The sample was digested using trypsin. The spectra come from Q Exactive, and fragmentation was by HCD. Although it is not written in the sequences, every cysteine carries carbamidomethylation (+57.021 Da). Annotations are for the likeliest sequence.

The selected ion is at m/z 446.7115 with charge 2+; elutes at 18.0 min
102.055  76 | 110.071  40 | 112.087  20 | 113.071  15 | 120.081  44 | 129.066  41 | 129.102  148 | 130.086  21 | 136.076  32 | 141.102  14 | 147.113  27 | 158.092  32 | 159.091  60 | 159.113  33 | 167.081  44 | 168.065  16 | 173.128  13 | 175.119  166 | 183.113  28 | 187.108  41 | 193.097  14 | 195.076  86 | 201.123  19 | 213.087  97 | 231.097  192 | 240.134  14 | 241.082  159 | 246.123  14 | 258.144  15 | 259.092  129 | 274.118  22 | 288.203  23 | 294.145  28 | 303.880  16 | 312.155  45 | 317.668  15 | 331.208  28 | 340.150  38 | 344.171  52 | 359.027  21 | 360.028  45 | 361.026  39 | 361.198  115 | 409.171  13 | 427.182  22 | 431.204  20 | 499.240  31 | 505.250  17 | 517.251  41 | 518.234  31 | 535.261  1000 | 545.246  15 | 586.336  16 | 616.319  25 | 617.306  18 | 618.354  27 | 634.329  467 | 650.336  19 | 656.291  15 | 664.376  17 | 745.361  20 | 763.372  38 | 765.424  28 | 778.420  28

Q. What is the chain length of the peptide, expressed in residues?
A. Residue count: 7.

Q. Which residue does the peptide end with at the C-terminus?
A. Arginine, i.e. R.

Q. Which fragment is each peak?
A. 175.12 [y1+ +R], 361.20 [y2+ +W], 535.26 [y4+ +SS], 634.33 [y5+ +V], 317.67 [y5++], 763.37 [y6+ +E], 259.09 [b2+ +EE], 158.09 [y1-NH3+], 344.17 [y2-NH3+], 431.20 [y3-NH3+], 517.25 [y4-H2O+], 518.23 [y4-NH3+], 616.32 [y5-H2O+], 617.31 [y5-NH3+], 745.36 [y6-H2O+], 241.08 [b2-H2O+], 340.15 [b3-H2O+], 427.18 [b4-H2O+], 102.06 [a1+], 231.10 [a2+], 159.11 [internal VS-CO], 187.11 [internal VS], 246.12 [internal SW-CO], 274.12 [internal SW], 112.09 [imm(R-NH3)], 159.09 [imm(W)]

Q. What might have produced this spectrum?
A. EEVSSWR (secure)

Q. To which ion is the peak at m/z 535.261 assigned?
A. The peak at m/z 535.261 comes from y4+, that is, the last 4 residues (SSWR), charge 1+.

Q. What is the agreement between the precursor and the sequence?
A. The expected m/z is 446.7116, making the error -0.2 ppm.